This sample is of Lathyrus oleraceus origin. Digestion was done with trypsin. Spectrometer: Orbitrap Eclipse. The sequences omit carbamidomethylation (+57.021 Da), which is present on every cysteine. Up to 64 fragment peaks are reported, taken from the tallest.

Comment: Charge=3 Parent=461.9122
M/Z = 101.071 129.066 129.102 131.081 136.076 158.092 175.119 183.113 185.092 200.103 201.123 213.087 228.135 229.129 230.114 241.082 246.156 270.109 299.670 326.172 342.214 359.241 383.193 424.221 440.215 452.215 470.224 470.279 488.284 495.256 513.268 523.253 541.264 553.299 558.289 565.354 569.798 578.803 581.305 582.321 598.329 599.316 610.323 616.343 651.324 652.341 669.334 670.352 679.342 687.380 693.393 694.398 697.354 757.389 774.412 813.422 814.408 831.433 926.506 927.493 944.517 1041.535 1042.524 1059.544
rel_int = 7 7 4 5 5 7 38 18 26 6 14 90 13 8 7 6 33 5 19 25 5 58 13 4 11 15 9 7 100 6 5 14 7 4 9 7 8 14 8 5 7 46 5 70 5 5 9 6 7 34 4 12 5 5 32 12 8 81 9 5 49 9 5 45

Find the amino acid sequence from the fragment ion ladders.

The neutral mass is 1382.715 Da for the 3+ precursor at m/z 461.9122.

We read the y series from the C-terminus, starting from water plus a proton (19.018):
y1 175.119: +156.101 = R
y2 246.156: +71.037 = A
y3 359.241: +113.085 = L/I
y4 488.284: +129.043 = E
y5 616.343: +128.059 = Q
y6 687.380: +71.037 = A
y7 774.412: +87.032 = S
y8 831.433: +57.021 = G
y9 944.517: +113.084 = L/I
y10 1059.544: +115.027 = D
From the last y ion up to MH+: 324.18 = a gap, left open

The b ladder begins at 1.007 (a proton) and is read from the N-terminus:
b ion 129.066: +128.059 = a gap that could be Q, or A + G
b ion 228.135: +99.069 = V
b ion 440.215: +212.080 = a gap that could be D + P
b ion 553.299: +113.084 = L/I
b ion 610.323: +57.024 = G
b ion 697.354: +87.031 = S

Between the cleavages of b 228.135 and y 1059.544, by the precursor mass: 97.05 = P

What the steps support is <gap 128.059>VPDLGSAQELAR; they leave the rest open. Mass does not tell L from I, so L stands for either.

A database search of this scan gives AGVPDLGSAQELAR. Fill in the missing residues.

AG accounts for the 128.059 gap (calc. 128.059).
The whole peptide comes to 1382.715 Da, against 1382.715 measured.

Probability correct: 0.99
Identified fragments: 101.071 (a2); 129.066 (b2); 158.092 (y1-NH3); 175.119 (y1); 185.092 (internal-PD-CO); 200.103 (internal-AQ); 213.087 (internal-PD); 228.135 (b3); 229.129 (y2-NH3); 246.156 (y2); 299.670 (y5-H2O^2+); 326.172 (internal-PDL); 342.214 (y3-NH3); 359.241 (y3); 383.193 (internal-PDLG); 440.215 (b5); 470.224 (internal-PDLGS); 488.284 (y4); 541.264 (internal-PDLGSA); 553.299 (b6); 569.798 (y11-H2O^2+); 578.803 (y11^2+); 582.321 (a7); 598.329 (y5-H2O); 599.316 (y5-NH3); 610.323 (b7); 616.343 (y5); 670.352 (y6-NH3); 679.342 (b8-H2O); 687.380 (y6); 697.354 (b8); 757.389 (y7-NH3); 774.412 (y7); 813.422 (y8-H2O); 814.408 (y8-NH3); 831.433 (y8); 926.506 (y9-H2O); 927.493 (y9-NH3); 944.517 (y9); 1041.535 (y10-H2O); 1042.524 (y10-NH3); 1059.544 (y10)